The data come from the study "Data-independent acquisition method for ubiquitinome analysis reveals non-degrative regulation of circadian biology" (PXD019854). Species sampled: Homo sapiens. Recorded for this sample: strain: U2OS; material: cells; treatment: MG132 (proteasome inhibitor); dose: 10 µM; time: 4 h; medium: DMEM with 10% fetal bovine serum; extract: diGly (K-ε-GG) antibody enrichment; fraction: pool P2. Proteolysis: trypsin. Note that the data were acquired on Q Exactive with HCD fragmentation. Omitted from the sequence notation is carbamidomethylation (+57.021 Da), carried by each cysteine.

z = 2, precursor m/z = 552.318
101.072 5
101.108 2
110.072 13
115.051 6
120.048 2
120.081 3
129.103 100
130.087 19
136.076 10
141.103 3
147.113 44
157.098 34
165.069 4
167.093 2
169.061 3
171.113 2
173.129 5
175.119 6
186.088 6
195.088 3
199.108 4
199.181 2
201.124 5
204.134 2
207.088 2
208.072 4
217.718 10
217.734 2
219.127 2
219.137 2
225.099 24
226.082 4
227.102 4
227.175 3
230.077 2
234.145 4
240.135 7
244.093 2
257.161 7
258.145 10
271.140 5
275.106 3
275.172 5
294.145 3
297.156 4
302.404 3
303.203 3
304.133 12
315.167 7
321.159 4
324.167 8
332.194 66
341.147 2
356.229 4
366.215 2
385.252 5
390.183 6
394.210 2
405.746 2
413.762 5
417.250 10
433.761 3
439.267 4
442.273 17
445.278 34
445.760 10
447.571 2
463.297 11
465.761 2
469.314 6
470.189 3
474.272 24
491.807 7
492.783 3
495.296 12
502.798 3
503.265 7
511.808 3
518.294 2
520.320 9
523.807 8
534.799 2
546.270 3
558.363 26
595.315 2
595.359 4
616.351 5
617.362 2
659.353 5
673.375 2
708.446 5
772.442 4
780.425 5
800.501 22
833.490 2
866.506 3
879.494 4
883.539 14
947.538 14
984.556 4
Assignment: GVM[Oxidation]K[GG]LIGQK
Estimated confidence: 0.99
PTMs: oxidation on M3 and a diglycine remnant of ubiquitin on K4; Elemental formula: C47H86N14O14S; Theoretical neutral mass: 1102.6169 Da; Protein: RNA-binding protein 43 (RBM43, Q6ZSC3); Location: 347-355; Taxon: Homo sapiens; Measured neutral mass: 1102.621 Da; Order not shown by the fragments: none
Peak labels: 147.113 (y1+) | 275.172 (y2+) | 332.194 (y3+) | 445.278 (y4+) | 558.363 (y5+) | 800.501 (y6+) | 947.538 (y7+) | 474.272 (y7++) | 523.807 (y8++) | 157.098 (b2+) | 304.133 (b3+) | 546.270 (b4+) | 659.353 (b5+) | 772.442 (b6+) | 130.087 (y1-NH3+) | 257.161 (y2-H2O+) | 258.145 (y2-NH3+) | 315.167 (y3-NH3+) | 883.539 (y7-CH4SO+) | 442.273 (y7-CH4SO++) | 465.761 (y7-NH3++) | 491.807 (y8-CH4SO++) | 240.135 (b3-CH4SO+) | 595.359 (b5-CH4SO+) | 708.446 (b6-CH4SO+) | 129.103 (a2+) | 520.320 (precursor-CH4SO++) | 171.113 (int IG) | 186.088 (int GQ) | 199.181 (int LI-CO) | 227.175 (int LI) | 356.229 (int K[GG]L) | 390.183 (int M[Oxidation]K[GG]) | 469.314 (int K[GG]LI) | 503.265 (int M[Oxidation]K[GG]L) | 616.351 (int M[Oxidation]K[GG]LI) | 101.072 (Imm-Q) | 101.108 (Imm-K)